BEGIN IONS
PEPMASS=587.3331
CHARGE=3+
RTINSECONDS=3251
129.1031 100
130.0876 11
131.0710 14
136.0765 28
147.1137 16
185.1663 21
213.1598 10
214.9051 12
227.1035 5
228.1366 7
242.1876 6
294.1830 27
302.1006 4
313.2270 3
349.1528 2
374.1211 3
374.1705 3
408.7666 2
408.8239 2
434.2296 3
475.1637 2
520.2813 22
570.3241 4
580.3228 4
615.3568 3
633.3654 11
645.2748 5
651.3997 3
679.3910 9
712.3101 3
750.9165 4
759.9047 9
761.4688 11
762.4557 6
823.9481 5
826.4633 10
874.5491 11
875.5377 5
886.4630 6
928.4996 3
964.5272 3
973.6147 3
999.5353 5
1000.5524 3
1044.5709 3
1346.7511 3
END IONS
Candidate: IKATDEEVIKLPEFK (prob. 99%)
PTMs: none
Elemental formula: C81H134N18O25
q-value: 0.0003
Species: Plasmodium falciparum
Precursor neutral mass: 1758.977 Da
Explained peaks: y1-H2O+ (129.10), y1-NH3+ (130.09), y1+ (147.11), b2+ (242.19), y2+ (294.18), b3+ (313.23), int. DEE (374.12), int. PEF (374.17), y4+ (520.28), y5-H2O+ (615.36), y5+ (633.37), y13-H2O++ (750.92), y13++ (759.90), y6+ (761.47), y14++ (823.95), y7+ (874.55), b8+ (886.46), y8+ (973.61), b9+ (999.54), y11+ (1346.75)

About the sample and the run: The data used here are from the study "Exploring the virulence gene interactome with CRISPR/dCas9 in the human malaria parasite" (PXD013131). Derived from Plasmodium falciparum 3D7. Experimental condition: strain: 3D7. Protease: trypsin. How were the spectra acquired? On Q Exactive HF-X, using HCD.